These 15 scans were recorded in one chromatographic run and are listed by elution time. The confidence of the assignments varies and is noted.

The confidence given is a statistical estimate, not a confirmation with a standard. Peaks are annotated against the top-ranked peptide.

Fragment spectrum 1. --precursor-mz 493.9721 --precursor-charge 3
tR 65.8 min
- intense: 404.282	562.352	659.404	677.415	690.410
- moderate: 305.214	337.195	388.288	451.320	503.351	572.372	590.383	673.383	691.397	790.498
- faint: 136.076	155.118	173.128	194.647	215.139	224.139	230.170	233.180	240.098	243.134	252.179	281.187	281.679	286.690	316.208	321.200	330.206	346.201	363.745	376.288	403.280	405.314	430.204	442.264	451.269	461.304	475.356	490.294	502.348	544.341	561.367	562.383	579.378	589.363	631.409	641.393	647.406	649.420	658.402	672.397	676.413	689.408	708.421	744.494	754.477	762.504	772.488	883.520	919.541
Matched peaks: no assignments
Match: no peptide assigned

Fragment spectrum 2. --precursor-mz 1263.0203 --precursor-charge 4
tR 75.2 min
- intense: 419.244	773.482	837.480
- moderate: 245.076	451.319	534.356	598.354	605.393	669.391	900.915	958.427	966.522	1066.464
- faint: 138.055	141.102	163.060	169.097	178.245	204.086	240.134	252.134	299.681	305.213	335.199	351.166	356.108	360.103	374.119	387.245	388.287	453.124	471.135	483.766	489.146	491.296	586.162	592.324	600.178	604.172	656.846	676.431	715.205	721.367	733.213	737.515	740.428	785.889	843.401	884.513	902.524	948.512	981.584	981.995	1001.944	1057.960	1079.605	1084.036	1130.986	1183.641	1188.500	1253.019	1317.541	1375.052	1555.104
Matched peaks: 451.32 y1, 598.35 y2, 299.68 y2²⁺, 669.39 y3, 335.20 y3²⁺, 740.43 y4, 837.48 y5, 419.24 y5²⁺, 966.52 y6, 483.77 y6²⁺, 1079.61 y7, 737.52 b1, 981.58 b3, 491.30 b3²⁺, 1183.64 b5, 592.32 b5²⁺, 656.85 b6²⁺, 721.37 b7²⁺, 785.89 b8²⁺, 843.40 b9²⁺, 900.92 b10²⁺, 958.43 b11²⁺, 1001.94 b12²⁺, 1066.46 b13²⁺, 1130.99 b14²⁺, 1188.50 b15²⁺, 1253.02 b16²⁺, 1317.54 b17²⁺, 1375.05 b18²⁺, 534.36 y2-CH4SO, 605.39 y3-CH4SO, 676.43 y4-CH4SO, 773.48 y5-CH4SO, 387.25 y5-CH4SO²⁺, 902.52 y6-CH4SO, 948.51 y6-H2O, 1057.96 b13-NH3²⁺, 141.10 internal PA-CO, 169.10 internal PA, 240.13 internal PAA, 245.08 internal ED, 356.11 internal DEE-H2O, 360.10 internal EDD, 374.12 internal DEE, 489.15 internal EEDD, 305.21 cleaved tag
Match: (+304.21)-K(+304.21)EDSDEEEDDDSEEDEEDDEDEDEDEDEIEPAAM(+15.99)K(+304.21) at M+1
Estimated confidence: 0.99
PTMs: a TMTpro tag on the N-terminus, a TMTpro tag on K1, oxidation on M34 and a TMTpro tag on K35

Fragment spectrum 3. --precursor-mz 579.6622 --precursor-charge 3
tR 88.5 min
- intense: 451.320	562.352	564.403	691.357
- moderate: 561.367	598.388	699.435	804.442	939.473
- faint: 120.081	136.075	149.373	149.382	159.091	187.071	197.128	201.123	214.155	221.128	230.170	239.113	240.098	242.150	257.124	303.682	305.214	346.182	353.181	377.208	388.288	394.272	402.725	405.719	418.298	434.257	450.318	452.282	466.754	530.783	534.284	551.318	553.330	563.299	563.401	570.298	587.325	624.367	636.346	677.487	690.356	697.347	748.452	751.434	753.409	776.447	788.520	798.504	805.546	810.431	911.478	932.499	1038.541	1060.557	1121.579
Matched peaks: 451.32 y1, 598.39 y2, 699.44 y3, 798.50 y4, 452.28 b1, 553.33 b2, 624.37 b3, 753.41 b4, 810.43 b5, 939.47 b6, 1038.54 b7, 1121.58 b8-H2O, 911.48 a6, 120.08 imm F, 305.21 cleaved tag
Match: (+304.21)-FTAEGEVTFK(+304.21)
Estimated confidence: 0.99
PTMs: a TMTpro tag on the N-terminus and a TMTpro tag on K10

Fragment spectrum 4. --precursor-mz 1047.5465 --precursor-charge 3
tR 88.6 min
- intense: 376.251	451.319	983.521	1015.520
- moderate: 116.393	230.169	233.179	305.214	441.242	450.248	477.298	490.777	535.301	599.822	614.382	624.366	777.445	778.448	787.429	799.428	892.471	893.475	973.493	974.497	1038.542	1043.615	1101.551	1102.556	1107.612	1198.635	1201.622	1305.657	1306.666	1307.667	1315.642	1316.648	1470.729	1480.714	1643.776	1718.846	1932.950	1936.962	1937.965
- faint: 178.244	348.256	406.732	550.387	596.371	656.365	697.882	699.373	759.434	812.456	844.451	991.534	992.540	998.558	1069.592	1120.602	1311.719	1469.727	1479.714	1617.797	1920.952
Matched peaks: 451.32 y1, 550.39 y2, 1107.61 y7, 699.37 b3, 812.46 b4, 406.73 b4²⁺, 450.25 b5²⁺, 998.56 b6, 1069.59 b7, 535.30 b7²⁺, 1198.64 b8, 599.82 b8²⁺, 1311.72 b9, 656.37 b9²⁺, 799.43 b12²⁺, 1101.55 b17²⁺, 1043.62 y7-CH4SO, 441.24 b5-H2O²⁺, 490.78 b6-H2O²⁺, 697.88 b10-H2O²⁺, 305.21 cleaved tag
Match: (+304.21)-HEQLSVAEITNAC(+57.02)FEPANQM(+15.99)VK(+304.21)
Estimated confidence: 0.90
PTMs: a TMTpro tag on the N-terminus, carbamidomethylation on C13, oxidation on M20 and a TMTpro tag on K22

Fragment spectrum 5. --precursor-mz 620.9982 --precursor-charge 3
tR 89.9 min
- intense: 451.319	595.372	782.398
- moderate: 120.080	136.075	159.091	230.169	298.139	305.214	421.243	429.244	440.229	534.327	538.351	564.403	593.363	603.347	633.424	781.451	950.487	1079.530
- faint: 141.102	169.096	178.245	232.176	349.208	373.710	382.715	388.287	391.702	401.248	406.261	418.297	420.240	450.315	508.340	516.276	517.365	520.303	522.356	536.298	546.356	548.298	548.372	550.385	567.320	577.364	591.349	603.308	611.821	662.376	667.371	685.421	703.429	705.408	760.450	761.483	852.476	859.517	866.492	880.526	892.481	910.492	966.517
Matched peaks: 451.32 y1, 538.35 y2, 595.37 y3, 781.45 y4, 910.49 y5, 406.26 b1, 520.30 b2, 667.37 b3, 782.40 b4, 950.49 b6, 1079.53 b7, 577.36 y3-H2O, 382.72 y4-NH3²⁺, 892.48 y5-H2O, 141.10 internal PA-CO, 169.10 internal PA, 298.14 internal PAE, 120.08 imm F, 159.09 imm W, 305.21 cleaved tag
Match: (+304.21)-TNFDPAEWGSK(+304.21) at M+1
Estimated confidence: 0.99
PTMs: a TMTpro tag on the N-terminus and a TMTpro tag on K11

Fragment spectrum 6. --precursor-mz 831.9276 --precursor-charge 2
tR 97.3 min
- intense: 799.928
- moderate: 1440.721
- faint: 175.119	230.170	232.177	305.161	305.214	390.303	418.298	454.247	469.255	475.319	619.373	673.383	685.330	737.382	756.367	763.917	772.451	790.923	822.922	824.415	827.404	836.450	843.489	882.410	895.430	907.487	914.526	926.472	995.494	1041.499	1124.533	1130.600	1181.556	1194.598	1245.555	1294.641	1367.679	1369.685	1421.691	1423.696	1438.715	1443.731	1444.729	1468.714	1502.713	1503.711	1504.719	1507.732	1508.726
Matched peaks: 175.12 y1, 469.26 y3, 685.33 y5, 756.37 y6, 827.40 y7, 926.47 y8, 1041.50 y9, 1245.56 y11, 418.30 b1, 475.32 b2, 737.38 b4, 836.45 b5, 907.49 b6, 1194.60 b9, 305.16 y2-NH3, 1124.53 y10-CH4SO, 1181.56 y11-CH4SO, 673.38 b4-CH4SO, 772.45 b5-CH4SO, 843.49 b6-CH4SO, 914.53 b7-CH4SO, 1130.60 b9-CH4SO, 390.30 a1, 799.93 precursor-CH4SO²⁺, 822.92 precursor-H2O²⁺, 305.21 cleaved tag
Match: (+304.21)-IGM(+15.99)DVAASEFFR
Estimated confidence: 0.99
PTMs: a TMTpro tag on the N-terminus and oxidation on M3

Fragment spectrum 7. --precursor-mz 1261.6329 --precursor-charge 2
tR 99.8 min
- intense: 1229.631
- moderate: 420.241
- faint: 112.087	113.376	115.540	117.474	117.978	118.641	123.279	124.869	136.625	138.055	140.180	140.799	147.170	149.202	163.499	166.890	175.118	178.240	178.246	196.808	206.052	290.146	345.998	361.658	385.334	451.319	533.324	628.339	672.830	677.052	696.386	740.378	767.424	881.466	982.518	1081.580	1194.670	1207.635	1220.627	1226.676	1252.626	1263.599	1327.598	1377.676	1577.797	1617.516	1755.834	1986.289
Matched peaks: 175.12 y1, 290.15 y2, 628.34 y6, 1327.60 y13, 420.24 b1, 533.32 b2, 696.39 b3, 767.42 b4, 881.47 b5, 982.52 b6, 1081.58 b7, 1194.67 b8, 1263.60 y13-CH4SO, 1252.63 precursor-NH3²⁺, 112.09 imm R-NH3
Match: (+304.21)-DLYANTVLSGGSTM(+15.99)YPGIADR at M+1
Estimated confidence: 0.99
PTMs: a TMTpro tag on the N-terminus and oxidation on M14

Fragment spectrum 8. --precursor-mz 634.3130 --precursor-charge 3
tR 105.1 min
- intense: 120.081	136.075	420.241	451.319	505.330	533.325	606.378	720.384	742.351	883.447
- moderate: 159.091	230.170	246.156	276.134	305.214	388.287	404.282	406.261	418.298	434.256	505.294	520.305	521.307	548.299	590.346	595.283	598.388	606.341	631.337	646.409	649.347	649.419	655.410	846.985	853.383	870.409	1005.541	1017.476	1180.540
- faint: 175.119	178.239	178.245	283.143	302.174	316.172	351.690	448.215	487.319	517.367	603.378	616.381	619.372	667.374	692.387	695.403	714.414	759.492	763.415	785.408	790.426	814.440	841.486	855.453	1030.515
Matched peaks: 175.12 y1, 246.16 y2, 448.22 y4, 595.28 y5, 742.35 y6, 870.41 y7, 1017.48 y8, 1180.54 y9, 434.26 b1, 548.30 b2, 649.35 b3, 720.38 b4, 883.45 b5, 1030.52 b6, 853.38 y7-NH3, 631.34 b3-H2O, 406.26 a1, 520.31 a2, 692.39 a4, 855.45 a5, 276.13 internal FQ, 120.08 imm F, 136.08 imm Y, 305.21 cleaved tag, 521.31 a2 isotope
Match: (+304.21)-ENTAYFQFFSDAR at M+1
Estimated confidence: 0.99
PTMs: a TMTpro tag on the N-terminus

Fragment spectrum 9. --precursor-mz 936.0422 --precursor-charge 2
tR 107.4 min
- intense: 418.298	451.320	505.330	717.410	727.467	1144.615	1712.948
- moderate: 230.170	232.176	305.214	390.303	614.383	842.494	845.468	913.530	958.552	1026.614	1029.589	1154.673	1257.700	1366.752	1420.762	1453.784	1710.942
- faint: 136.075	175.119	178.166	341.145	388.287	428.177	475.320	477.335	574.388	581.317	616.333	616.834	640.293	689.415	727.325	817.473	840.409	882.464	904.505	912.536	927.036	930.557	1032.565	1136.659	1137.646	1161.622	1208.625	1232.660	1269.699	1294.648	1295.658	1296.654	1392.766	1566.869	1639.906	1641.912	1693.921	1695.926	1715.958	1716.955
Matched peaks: 451.32 y1, 614.38 y2, 727.47 y3, 842.49 y4, 913.53 y5, 1026.61 y6, 1154.67 y7, 1269.70 y8, 1366.75 y9, 1453.78 y10, 418.30 b1, 505.33 b2, 717.41 b4, 845.47 b5, 958.55 b6, 1029.59 b7, 1144.62 b8, 1257.70 b9, 1420.76 b10, 1136.66 y7-H2O, 1137.65 y7-NH3, 390.30 a1, 477.34 a2, 574.39 a3, 689.42 a4, 817.47 a5, 930.56 a6, 1392.77 a10, 927.04 precursor-H2O²⁺, 341.15 internal PDQ, 428.18 internal SPDQ, 640.29 internal PDQLAD, 136.08 imm Y, 305.21 cleaved tag
Match: (+304.21)-ISPDQLADLYK(+304.21)
Estimated confidence: 0.99
PTMs: a TMTpro tag on the N-terminus and a TMTpro tag on K11

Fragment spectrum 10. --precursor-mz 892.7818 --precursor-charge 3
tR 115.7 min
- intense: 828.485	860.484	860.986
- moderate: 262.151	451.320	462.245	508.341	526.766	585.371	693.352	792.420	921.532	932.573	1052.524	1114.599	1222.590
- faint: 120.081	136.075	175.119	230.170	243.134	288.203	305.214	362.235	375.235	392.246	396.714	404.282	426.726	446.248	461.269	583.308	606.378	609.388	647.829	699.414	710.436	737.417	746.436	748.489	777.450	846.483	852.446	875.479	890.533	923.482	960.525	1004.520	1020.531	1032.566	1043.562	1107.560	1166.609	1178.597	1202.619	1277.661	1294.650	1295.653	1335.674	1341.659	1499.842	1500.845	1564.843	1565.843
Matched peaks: 175.12 y1, 262.15 y2, 375.24 y3, 585.37 y5, 699.41 y6, 846.48 y7, 960.53 y8, 1178.60 y10, 1341.66 y11, 362.24 b1, 693.35 b3, 792.42 b4, 1020.53 b6, 1107.56 b7, 1222.59 b8, 1335.67 b9, 1043.56 y9-CH4SO, 1114.60 y10-CH4SO, 1277.66 y11-CH4SO, 120.08 imm F, 136.08 imm Y, 305.21 cleaved tag
Match: (+304.21)-GW(+15.99)EVVESDLYAM(+15.99)NFNPIISR
Estimated confidence: 0.75
Close rivals: another sequence or form - 0.25

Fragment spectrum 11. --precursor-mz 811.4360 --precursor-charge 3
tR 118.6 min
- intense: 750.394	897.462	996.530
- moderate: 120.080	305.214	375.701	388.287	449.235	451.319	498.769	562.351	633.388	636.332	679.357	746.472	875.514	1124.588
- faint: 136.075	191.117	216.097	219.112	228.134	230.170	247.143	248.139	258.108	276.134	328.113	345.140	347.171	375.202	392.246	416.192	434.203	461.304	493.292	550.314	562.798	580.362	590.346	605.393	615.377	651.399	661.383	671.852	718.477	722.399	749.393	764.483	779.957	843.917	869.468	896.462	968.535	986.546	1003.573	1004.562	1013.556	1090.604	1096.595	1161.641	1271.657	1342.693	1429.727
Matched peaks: no assignments
Match: unknown

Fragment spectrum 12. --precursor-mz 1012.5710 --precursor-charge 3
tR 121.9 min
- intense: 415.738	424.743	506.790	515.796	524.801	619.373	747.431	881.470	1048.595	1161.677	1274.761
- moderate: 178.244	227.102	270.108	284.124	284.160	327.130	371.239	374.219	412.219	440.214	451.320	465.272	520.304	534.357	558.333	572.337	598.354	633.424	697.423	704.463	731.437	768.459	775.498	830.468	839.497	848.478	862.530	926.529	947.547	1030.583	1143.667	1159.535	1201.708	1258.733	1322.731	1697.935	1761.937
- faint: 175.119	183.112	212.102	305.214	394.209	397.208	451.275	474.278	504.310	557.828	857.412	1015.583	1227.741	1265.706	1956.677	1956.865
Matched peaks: 451.32 y1, 598.35 y2, 697.42 y3, 768.46 y4, 839.50 y5, 926.53 y6, 1265.71 y9, 1322.73 y10, 1761.94 y15, 881.47 y15²⁺, 520.30 b3, 619.37 b4, 747.43 b5, 848.48 b6, 947.55 b7, 1048.60 b8, 1161.68 b9, 1274.76 b10, 534.36 y2-CH4SO, 633.42 y3-CH4SO, 704.46 y4-CH4SO, 775.50 y5-CH4SO, 862.53 y6-CH4SO, 1201.71 y9-CH4SO, 1258.73 y10-CH4SO, 1697.94 y15-CH4SO, 830.47 b6-H2O, 1030.58 b8-H2O, 1143.67 b9-H2O, 227.10 internal PE, 270.11 internal PGD, 284.12 internal GPE, 327.13 internal PGDG, 397.21 internal IGPE, 440.21 internal PGDGI, 305.21 cleaved tag
Match: (+304.21)-TGGVQTVTLIPGDGIGPEISAAVM(+15.99)K(+304.21)
Estimated confidence: 0.99
PTMs: a TMTpro tag on the N-terminus, oxidation on M24 and a TMTpro tag on K25

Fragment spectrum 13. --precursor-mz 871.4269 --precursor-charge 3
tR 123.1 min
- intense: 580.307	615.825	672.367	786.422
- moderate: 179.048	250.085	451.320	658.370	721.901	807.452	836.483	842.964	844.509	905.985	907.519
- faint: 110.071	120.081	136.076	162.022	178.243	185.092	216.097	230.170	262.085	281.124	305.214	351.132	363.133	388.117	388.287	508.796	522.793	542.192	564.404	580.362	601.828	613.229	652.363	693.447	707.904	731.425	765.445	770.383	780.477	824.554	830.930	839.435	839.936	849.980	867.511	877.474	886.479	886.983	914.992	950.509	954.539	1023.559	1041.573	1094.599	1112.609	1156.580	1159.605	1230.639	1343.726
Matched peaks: 179.05 y1, 250.09 y2, 351.13 y3, 652.36 b3, 765.45 b4, 836.48 b5, 907.52 b6, 522.79 b7²⁺, 1159.61 b8, 580.31 b8²⁺, 1230.64 b9, 615.83 b9²⁺, 1343.73 b10, 672.37 b10²⁺, 721.90 b11²⁺, 786.42 b12²⁺, 842.96 b13²⁺, 886.48 b14²⁺, 914.99 b15²⁺, 950.51 b16²⁺, 877.47 b14-H2O²⁺, 905.99 b15-H2O²⁺, 216.10 internal NT, 262.09 internal M(+15.99)N, 363.13 internal M(+15.99)NT, 110.07 imm H, 120.08 imm F, 305.21 cleaved tag, 886.98 b14²⁺ isotope
Match: (+304.21)-FEALAAHDALVELSGAM(+15.99)NTTAC(+57.02)
Estimated confidence: 0.99
PTMs: a TMTpro tag on the N-terminus, oxidation on M17 and carbamidomethylation on C22

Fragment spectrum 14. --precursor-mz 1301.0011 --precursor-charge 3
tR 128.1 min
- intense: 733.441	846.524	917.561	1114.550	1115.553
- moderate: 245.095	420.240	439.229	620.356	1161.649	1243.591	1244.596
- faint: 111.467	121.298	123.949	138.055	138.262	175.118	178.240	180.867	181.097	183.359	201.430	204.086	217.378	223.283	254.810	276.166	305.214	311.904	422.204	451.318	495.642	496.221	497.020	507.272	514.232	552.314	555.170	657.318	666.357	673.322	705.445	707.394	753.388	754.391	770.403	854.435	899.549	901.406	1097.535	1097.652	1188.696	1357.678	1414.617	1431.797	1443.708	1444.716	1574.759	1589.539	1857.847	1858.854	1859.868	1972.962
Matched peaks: 175.12 y1, 276.17 y2, 439.23 y3, 552.31 y4, 666.36 y5, 753.39 y6, 854.44 y7, 1114.55 y9, 1243.59 y10, 1443.71 y12, 1857.85 y16, 420.24 b1, 507.27 b2, 620.36 b3, 733.44 b4, 846.52 b5, 917.56 b6, 1161.65 b8, 422.20 y3-NH3, 899.55 b6-H2O, 1097.65 b8-CH4SO, 705.45 a4, 245.10 internal PM(+15.99), 514.23 internal PM(+15.99)PTA, 305.21 cleaved tag, 1115.55 y9 isotope, 1244.60 y10 isotope, 1444.72 y12 isotope, 1858.85 y16 isotope, 1859.87 y16 2nd isotope
Match: (+304.21)-N(+0.98)SLLIAPM(+15.99)PTASTAQILGNNESIEPYTSNIYTR
Estimated confidence: 0.95
PTMs: a TMTpro tag on the N-terminus, deamidation on N1 and oxidation on M8

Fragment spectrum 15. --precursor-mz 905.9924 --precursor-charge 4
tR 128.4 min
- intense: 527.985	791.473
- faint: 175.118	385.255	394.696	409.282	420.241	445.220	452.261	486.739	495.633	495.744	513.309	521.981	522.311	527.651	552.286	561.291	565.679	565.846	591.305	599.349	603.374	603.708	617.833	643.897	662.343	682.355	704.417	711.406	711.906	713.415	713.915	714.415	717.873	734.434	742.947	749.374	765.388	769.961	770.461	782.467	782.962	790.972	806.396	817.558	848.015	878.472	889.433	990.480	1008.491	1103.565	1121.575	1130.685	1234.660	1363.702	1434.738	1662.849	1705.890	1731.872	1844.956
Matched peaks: 175.12 y1, 385.26 y3, 817.56 y4, 409.28 y4²⁺, 1130.69 y7, 565.85 y7²⁺, 643.90 y8²⁺, 742.95 y10²⁺, 495.63 y10³⁺, 791.47 y11²⁺, 527.99 y11³⁺, 848.02 y12²⁺, 565.68 y12³⁺, 603.37 y13³⁺, 420.24 b1, 591.31 b3, 662.34 b4, 749.37 b5, 806.40 b6, 1008.49 b8, 1121.58 b9, 1234.66 b10, 1363.70 b11, 1434.74 b12, 1662.85 b14, 734.43 y10-NH3²⁺, 782.47 y11-H2O²⁺, 782.96 y11-NH3²⁺, 889.43 b7-H2O, 990.48 b8-H2O, 1103.57 b9-H2O, 452.26 internal PPTR, 603.71 y13³⁺ isotope
Match: (+304.21)-DGNASGTTLLEALDC(+47.98)ILPPTRPTDK(+304.21)PLR
Estimated confidence: 0.85
Close rivals: another sequence or form - 0.15
PTMs: a TMTpro tag on the N-terminus, trioxidation on C15 and a TMTpro tag on K25

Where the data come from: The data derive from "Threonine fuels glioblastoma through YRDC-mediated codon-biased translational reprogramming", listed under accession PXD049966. Species of origin: Homo sapiens. Protease used: trypsin. Acquisition: HCD on Orbitrap Fusion Lumos.